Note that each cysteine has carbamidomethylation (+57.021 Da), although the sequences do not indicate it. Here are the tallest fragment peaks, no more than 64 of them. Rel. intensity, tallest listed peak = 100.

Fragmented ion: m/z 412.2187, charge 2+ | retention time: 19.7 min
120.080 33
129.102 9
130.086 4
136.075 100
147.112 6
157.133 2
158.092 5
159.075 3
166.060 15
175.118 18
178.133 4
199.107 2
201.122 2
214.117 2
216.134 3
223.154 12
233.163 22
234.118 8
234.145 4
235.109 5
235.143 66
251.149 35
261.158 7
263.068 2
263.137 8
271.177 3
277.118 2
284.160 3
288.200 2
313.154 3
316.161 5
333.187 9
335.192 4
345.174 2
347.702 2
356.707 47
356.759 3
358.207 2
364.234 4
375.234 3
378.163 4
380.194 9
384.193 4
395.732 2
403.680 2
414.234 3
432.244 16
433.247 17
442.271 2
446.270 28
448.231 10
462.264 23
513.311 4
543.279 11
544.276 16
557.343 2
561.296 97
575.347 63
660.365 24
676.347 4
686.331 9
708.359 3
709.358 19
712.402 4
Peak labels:
136.075,imm. Y
158.092,y1-NH3
159.075,int. GT
175.118,y1
235.143,a2
263.137,b2
316.161,y3-NH3
333.187,y3
378.163,b3
446.270,y4
561.296,y5
660.365,y6
Sequence: YVDLGTR (0.98)
Theoretical neutral mass: 822.4236 Da
Mass error: -0.9 ppm
Matched intensity: 43%
Protein match: Tudor domain-containing protein (eri-5, Q95XS0)
Residues: 401-407
Precursor neutral mass: 822.423 Da
Residues the ladder does not order: G5-T6

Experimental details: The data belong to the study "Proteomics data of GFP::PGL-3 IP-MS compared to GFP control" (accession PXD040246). The sample derives from Caenorhabditis elegans. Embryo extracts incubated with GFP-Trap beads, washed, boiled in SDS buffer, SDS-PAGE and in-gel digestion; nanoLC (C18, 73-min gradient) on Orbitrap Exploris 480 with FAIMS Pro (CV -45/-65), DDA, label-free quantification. Conditions of this sample: material: embryos; treatment: heat stress (26 °C); extract: GFP-Trap immunoprecipitation. For digestion, trypsin was used. Instrument and fragmentation method: Orbitrap Exploris 480, HCD.